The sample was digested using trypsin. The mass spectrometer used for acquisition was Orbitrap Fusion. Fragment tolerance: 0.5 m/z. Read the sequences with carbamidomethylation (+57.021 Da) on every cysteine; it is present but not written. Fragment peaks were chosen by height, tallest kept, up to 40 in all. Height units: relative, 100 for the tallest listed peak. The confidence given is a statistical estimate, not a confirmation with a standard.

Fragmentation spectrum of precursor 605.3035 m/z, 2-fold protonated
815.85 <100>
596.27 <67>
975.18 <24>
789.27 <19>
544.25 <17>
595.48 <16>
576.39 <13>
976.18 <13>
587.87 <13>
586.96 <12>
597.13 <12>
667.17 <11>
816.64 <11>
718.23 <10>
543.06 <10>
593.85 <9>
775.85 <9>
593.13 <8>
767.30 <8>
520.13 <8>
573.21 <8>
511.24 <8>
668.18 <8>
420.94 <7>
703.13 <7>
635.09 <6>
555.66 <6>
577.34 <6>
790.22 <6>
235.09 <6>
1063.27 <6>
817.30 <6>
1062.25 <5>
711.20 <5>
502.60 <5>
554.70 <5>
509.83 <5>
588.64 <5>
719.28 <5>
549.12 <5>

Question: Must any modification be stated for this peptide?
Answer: No, none.

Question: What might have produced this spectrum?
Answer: FSGEATEELVK, very high, 99%

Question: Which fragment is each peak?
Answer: [(235.09, "b2"), (420.94, "b4"), (593.13, "b6"), (596.27, "parent-H2O^2+"), (718.23, "y6"), (719.28, "y6 isotope"), (789.27, "y7"), (790.22, "y7 isotope"), (1062.25, "y10"), (1063.27, "b10")]

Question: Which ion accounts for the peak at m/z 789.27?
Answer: The annotation at m/z 789.27 is y7, which stands for the last 7 residues (ATEELVK), charge 1+.

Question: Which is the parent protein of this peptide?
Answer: SOUL heme-binding protein (KP509_37G062400, A0A8T2Q8F0), residues 366 to 376.

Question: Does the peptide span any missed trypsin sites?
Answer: No missed cleavages.